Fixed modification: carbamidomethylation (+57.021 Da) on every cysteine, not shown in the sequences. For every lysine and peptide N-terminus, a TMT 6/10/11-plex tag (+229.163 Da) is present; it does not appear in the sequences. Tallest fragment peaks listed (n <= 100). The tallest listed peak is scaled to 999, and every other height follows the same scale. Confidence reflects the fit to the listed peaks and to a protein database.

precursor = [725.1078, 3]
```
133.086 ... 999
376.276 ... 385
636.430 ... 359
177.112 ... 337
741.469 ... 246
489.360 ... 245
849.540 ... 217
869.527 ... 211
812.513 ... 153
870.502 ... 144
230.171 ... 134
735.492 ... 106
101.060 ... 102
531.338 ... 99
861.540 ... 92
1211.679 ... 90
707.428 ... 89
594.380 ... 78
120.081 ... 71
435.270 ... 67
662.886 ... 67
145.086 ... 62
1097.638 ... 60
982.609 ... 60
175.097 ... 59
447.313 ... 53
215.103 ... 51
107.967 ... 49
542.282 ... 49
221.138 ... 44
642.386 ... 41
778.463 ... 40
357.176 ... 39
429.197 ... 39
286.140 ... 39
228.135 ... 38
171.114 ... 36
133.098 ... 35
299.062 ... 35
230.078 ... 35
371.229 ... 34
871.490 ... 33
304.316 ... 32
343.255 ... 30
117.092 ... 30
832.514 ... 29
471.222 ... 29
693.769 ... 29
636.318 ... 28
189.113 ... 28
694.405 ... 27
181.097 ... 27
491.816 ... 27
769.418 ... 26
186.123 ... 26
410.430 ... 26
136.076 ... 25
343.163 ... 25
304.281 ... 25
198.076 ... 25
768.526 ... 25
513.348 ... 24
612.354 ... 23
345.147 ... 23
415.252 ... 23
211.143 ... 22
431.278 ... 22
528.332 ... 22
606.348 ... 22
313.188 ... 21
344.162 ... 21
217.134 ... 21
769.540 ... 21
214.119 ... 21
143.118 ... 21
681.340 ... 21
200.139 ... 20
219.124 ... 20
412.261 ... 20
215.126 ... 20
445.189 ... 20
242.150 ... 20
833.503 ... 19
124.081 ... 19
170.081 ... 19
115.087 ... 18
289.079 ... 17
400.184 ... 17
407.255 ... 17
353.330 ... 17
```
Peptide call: LSTPIAGLDNINVFLK, very strong, 99%
Modifications: only the fixed ones | Formula: C95[13C]8H171N21[15N]2O27 | Calculated monoisotopic mass: 2172.2924 Da | Error: +4.2 ppm | Explained intensity: 42% | Backbone bonds with an ion: 13 of 15 | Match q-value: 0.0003 | Precursor neutral mass: 2172.302 Da | Residues the ladder does not order: S2-T3, P4-I5
Peaks accounted for: 376.276 [y1], 489.360 [y2], 636.430 [y3], 735.492 [y4], 849.540 [y5], 343.255 [b1], 531.338 [b3], 741.469 [b5], 812.513 [b6], 869.527 [b7], 982.609 [b8], 1097.638 [b9], 1211.679 [b10], 832.514 [y5-NH3], 242.150 [int IAG], 286.140 [int STP], 343.163 [int LDN], 357.176 [int AGLD], 400.184 [int GLDN], 120.081 [F immonium], 230.171 [whole tag]

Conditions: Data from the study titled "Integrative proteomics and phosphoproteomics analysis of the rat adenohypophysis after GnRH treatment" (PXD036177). The sample analysed here came from Rattus norvegicus. The study asks how gonadotropin-releasing hormone (GnRH) stimulation changes protein abundance and protein phosphorylation in the rat adenohypophysis, in relation to FSH synthesis and secretion. Male rats received a GnRH analog (gonadorelin) or served as negative controls, three pooled replicates per group. Samples were TMT-labelled, combined, fractionated by high-pH HPLC and analysed for the proteome and an IMAC-enriched phosphoproteome. Experimental condition: material: adenohypophysis; multiplexed conditions: negative control and GnRH (gonadorelin) treated. For digestion, trypsin was used. Note that the data were acquired on Q Exactive HF with HCD fragmentation.